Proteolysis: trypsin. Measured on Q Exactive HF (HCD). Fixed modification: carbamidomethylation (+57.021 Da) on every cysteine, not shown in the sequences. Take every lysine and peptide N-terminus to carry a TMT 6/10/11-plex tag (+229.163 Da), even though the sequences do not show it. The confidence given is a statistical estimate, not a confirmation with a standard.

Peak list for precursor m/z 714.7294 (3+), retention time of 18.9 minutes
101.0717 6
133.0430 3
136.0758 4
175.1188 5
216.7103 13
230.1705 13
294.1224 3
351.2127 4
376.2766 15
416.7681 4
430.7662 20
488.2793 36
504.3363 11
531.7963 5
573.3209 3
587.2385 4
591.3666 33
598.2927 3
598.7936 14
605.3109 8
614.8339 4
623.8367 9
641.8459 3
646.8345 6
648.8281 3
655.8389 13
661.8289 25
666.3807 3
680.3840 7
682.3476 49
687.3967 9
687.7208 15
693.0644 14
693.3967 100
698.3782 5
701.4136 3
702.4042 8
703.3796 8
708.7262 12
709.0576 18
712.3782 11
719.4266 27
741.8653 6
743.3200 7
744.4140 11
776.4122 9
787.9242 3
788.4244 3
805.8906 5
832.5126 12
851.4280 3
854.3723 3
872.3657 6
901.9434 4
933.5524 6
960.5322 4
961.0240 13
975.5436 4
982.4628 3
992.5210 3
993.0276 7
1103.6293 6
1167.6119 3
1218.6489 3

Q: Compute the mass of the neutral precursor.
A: That works out to 2141.166 Da: (m/z − 1.00728) × 3.

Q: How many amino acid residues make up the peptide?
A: Peptide length = 13 residues.

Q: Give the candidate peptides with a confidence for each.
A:
* KGTDDSM(+15.99)TLQSQK, 99%

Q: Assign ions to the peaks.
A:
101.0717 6 Q immonium
133.0430 3 ?
136.0758 4 ?
175.1188 5 ?
216.7103 13 ?
230.1705 13 cleaved tag
294.1224 3 ?
351.2127 4 y4-H2O^2
376.2766 15 y1
416.7681 4 ?
430.7662 20 b4^2
488.2793 36 b5^2
504.3363 11 y2
531.7963 5 b6^2
573.3209 3 ?
587.2385 4 ?
591.3666 33 y3
598.2927 3 ?
598.7936 14 ?
605.3109 8 b7^2
614.8339 4 ?
623.8367 9 ?
641.8459 3 ?
646.8345 6 b8-H2O^2
648.8281 3 ?
655.8389 13 b8^2
661.8289 25 ?
666.3807 3 ?
680.3840 7 ?
682.3476 49 ?
687.3967 9 ?
687.7208 15 ?
693.0644 14 ?
693.3967 100 precursor-CH4SO^3
698.3782 5 ?
701.4136 3 y4-H2O
702.4042 8 y4-NH3
703.3796 8 b9-H2O^2
708.7262 12 precursor-H2O^3
709.0576 18 precursor-NH3^3
712.3782 11 b9^2
719.4266 27 y4
741.8653 6 ?
743.3200 7 ?
744.4140 11 ?
776.4122 9 b10^2
787.9242 3 ?
788.4244 3 ?
805.8906 5 ?
832.5126 12 y5
851.4280 3 ?
854.3723 3 ?
872.3657 6 ?
901.9434 4 ?
933.5524 6 y6
960.5322 4 ?
961.0240 13 ?
975.5436 4 b5
982.4628 3 ?
992.5210 3 ?
993.0276 7 ?
1103.6293 6 y8-CH4SO
1167.6119 3 y8
1218.6489 3 y9-CH4SO

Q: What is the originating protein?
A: 18 kDa Sin3-associated polypeptide (Sap18, A0ABK0LBN4), residues 135 to 147; it is shared, with other genes numbering 1.

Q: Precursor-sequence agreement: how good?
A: Referenced to the computed m/z of 714.7275, the error is +2.7 ppm.

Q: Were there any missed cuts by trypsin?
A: The peptide has 1, after K1.